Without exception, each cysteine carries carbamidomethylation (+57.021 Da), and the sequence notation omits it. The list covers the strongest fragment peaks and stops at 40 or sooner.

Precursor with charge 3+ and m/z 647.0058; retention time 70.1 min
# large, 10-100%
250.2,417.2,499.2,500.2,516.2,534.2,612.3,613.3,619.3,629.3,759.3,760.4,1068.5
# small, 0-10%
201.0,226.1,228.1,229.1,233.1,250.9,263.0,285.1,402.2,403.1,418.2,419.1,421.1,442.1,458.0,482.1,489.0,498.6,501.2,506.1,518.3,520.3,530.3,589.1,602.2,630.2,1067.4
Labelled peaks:
402.2 y3
499.2 y4
250.2 y4(2+)
612.3 y5
759.3 y6
442.1 b5
589.1 b6
1067.4 b10
534.2 b10(2+)
482.1 y4-NH3
417.2 b8-H2O(2+)
285.1 a4
500.2 y4 iso1
760.4 y6 iso1
Interpretation: GAALEFDFTDLFIPQVR, probability 0.90
Mass error: +3.5 ppm
Species: Bacillus subtilis
Neutral mass: 1937.996 Da
Order not shown by the fragments: G1-E5, D7-D10, Q15-R17

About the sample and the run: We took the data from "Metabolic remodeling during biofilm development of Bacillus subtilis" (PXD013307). The biological source of the sample is Bacillus subtilis subsp. subtilis NCIB 3610 = ATCC 6051 = DSM 10. Experimental condition: strain: NCIB 3610; material: pellicle biofilm cells; time: 28 h. Protease: trypsin. MS/MS fragmentation: HCD. Fragment m/z values are accurate only to about 0.5.